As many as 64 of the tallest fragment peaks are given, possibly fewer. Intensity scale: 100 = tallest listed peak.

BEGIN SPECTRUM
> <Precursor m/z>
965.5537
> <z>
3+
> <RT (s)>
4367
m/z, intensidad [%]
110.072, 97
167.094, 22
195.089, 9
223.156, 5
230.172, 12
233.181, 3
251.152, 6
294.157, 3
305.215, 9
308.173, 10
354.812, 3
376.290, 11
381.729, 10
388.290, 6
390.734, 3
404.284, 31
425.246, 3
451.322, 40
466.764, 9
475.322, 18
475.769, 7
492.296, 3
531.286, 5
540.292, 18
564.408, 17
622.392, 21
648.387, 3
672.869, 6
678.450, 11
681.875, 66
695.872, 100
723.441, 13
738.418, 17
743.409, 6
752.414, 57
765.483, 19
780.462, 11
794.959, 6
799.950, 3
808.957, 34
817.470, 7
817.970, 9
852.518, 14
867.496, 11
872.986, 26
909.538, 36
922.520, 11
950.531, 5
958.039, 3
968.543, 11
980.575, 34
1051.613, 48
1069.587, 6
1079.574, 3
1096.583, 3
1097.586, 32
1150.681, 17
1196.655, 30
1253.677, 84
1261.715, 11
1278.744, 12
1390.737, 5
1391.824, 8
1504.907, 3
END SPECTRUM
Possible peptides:
1) [TMTpro]-VAFTGSTEVGHLIQVAAGSSNLK[TMTpro] - 99%
Modified residues: a TMTpro tag on the N-terminus and a TMTpro tag on K23 | Formula: C116[13C]14H214N30[15N]4O39 | Theoretical neutral mass: 2893.6159 Da | Share of listed intensity explained: 83% | Cleavages seen: 22 of 22 | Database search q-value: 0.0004 | From protein: Aldehyde dehydrogenase, mitochondrial (Aldh2, P47738) | Species: Mus musculus
Fragment assignments: 695.872 -> b_11++; 110.072 -> imm(H); 1253.677 -> b_10; 752.414 -> b_12++; 1051.613 -> y_8; 451.322 -> y_1; 909.538 -> y_6; 808.957 -> b_13++; 980.575 -> y_7; 1097.586 -> b_8; 404.284 -> b_1; 1196.655 -> b_9; 872.986 -> b_14++; 167.094 -> int. GH-CO; 622.392 -> b_3; 765.483 -> y_4; 475.322 -> b_2; 1150.681 -> y_9; 564.408 -> y_2; 852.518 -> y_5; 723.441 -> b_4; 1278.744 -> y_10; 867.496 -> b_6; 922.520 -> b_15++; 678.450 -> y_3; 968.543 -> b_7; 1261.715 -> y_10-NH3; 780.462 -> b_5; 376.290 -> a_1; 308.173 -> int. GHL; 305.215 -> tag ion; 195.089 -> int. GH; 1391.824 -> y_11; 743.409 -> b_12-H2O++; 251.152 -> int. HL; 1069.587 -> a_8; 223.156 -> int. HL-CO; 1390.737 -> b_11; 950.531 -> b_7-H2O; 294.157 -> int. VGH; 1079.574 -> b_8-H2O; 958.039 -> b_16++; 492.296 -> int. HLIQ; 1504.907 -> y_12; 799.950 -> b_13-H2O++

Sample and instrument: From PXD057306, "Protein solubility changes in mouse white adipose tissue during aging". The biological source of the sample is Mus musculus. Conditions of this sample: run type: fraction series; material: white adipose tissue; fraction: basic pH reverse phase fraction 12. The proteins had been digested by trypsin. For these measurements the instrument was Q Exactive HF and fragmentation was done by HCD.